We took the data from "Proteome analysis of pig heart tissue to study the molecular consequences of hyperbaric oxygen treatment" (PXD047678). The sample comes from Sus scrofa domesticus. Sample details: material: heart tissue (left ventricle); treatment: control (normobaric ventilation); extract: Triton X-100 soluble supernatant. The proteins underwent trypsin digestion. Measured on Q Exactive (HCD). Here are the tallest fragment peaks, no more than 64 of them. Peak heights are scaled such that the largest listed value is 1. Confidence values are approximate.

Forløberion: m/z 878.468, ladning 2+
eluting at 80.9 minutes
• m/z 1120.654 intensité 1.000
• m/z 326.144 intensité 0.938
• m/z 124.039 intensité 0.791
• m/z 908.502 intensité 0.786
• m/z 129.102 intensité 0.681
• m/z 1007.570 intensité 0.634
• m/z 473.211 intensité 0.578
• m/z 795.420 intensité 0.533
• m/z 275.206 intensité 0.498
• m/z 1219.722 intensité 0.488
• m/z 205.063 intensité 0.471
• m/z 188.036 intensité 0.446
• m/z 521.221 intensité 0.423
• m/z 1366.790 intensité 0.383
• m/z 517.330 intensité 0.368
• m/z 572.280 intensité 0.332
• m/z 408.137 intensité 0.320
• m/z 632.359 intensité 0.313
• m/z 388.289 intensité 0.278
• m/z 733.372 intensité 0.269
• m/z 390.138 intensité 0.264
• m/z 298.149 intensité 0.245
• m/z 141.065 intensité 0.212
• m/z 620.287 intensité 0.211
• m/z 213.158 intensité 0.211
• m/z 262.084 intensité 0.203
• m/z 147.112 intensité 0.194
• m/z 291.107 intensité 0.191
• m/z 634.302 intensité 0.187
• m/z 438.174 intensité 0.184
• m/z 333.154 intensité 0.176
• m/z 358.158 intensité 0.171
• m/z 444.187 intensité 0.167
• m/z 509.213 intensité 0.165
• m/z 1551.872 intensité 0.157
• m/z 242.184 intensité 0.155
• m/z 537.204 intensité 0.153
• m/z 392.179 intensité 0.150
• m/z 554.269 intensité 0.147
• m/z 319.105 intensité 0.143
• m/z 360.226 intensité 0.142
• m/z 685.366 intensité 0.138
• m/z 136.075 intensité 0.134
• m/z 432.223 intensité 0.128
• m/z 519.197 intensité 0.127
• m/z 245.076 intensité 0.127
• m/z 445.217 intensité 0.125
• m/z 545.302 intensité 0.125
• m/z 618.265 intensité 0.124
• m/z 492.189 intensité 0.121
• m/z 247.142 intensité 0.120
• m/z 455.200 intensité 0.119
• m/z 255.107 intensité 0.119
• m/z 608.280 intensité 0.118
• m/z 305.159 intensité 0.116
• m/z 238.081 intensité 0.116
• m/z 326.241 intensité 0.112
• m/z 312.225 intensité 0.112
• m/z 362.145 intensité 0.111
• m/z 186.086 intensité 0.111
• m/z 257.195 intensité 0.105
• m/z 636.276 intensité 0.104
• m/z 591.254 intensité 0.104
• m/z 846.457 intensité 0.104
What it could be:
1. GM(ox)GGAFVLVLYDEIKK (prob. 60%)
2. GM(ox)GGAFVLVLYDELKK (prob. 35%)
Precursor neutral mass: 1754.921 Da
Identified fragments under the best match: 129.102 is y1-H2O; 136.075 is Y immonium; 141.065 is b2-CH4SO; 147.112 is y1; 186.086 is internal GGA; 205.063 is b2; 213.158 is internal VL; 242.184 is internal IK; 245.076 is internal DE; 247.142 is internal FV; 255.107 is b4-CH4SO; 257.195 is y2-H2O; 262.084 is b3; 275.206 is y2; 312.225 is internal VLV; 319.105 is b4; 326.144 is b5-CH4SO; 326.241 is internal LVL; 333.154 is internal GGAF; 358.158 is internal DEI; 360.226 is internal FVL; 362.145 is a5; 388.289 is y3; 390.138 is b5; 392.179 is internal LYD; 408.137 is internal YDE; 473.211 is b6-CH4SO; 509.213 is a6; 517.330 is y4; 519.197 is b6-H2O; 521.221 is internal LYDE; 537.204 is b6; 572.280 is b7-CH4SO; 608.280 is a7; 618.265 is b7-H2O; 632.359 is y5; 636.276 is b7; 685.366 is b8-CH4SO; 795.420 is y6; 908.502 is y7; 1007.570 is y8; 1120.654 is y9; 1219.722 is y10; 1366.790 is y11; 1551.872 is y14